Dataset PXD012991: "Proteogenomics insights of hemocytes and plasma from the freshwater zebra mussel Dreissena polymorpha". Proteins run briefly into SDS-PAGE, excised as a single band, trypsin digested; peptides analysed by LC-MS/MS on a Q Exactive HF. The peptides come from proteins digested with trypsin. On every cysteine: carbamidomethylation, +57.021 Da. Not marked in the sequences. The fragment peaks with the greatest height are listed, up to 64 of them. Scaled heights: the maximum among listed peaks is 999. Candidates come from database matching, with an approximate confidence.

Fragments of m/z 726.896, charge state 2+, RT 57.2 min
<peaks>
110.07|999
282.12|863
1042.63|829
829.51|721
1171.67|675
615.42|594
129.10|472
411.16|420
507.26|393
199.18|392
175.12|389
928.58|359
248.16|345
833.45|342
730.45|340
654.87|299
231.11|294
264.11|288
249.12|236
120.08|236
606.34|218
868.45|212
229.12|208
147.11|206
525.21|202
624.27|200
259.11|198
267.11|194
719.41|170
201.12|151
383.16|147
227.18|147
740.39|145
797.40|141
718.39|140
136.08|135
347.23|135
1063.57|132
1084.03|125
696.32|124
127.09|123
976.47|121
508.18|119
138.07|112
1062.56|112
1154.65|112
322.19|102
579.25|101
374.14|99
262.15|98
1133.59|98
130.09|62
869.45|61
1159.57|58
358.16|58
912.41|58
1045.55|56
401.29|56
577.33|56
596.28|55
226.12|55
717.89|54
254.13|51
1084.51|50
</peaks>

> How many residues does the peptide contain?
The peptide has 13 residues.

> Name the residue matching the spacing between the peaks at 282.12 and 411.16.
They sit 129.04 apart, and that matches glutamate (E) (residue mass 129.04).

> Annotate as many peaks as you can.
imm(H) at 110.07; y1+ at 175.12; int. LL-CO at 199.18; int. LL at 227.18; a3+ at 254.13; b3-H2O+ at 264.11; int. HE at 267.11; b3+ at 282.12; y3+ at 401.29; b4+ at 411.16; b5-NH3+ at 508.18; b5+ at 525.21; y10-H2O++ at 577.33; a6+ at 596.28; y5+ at 615.42; b6+ at 624.27; y11++ at 654.87; precursor-H2O++ at 717.89; precursor-NH3++ at 718.39; y6+ at 730.45; y7+ at 829.51; y8+ at 928.58; y9+ at 1042.63; y10-NH3+ at 1154.65; y10+ at 1171.67

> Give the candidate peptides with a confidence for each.
SGHENVVDTLLIR
Match confidence: confident, 99%
Other candidates: nothing close

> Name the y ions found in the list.
y1, y3, y5, y6, y7, y8, y9, y10 and y11.

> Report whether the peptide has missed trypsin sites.
No missed sites.

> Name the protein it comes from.
Ankyrin (DPMN_032706, A0A9D4RKC4), residues 287 to 299.

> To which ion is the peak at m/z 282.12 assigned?
m/z 282.12 is assigned as b3+, that is, the first 3 residues (SGH), charge 1+.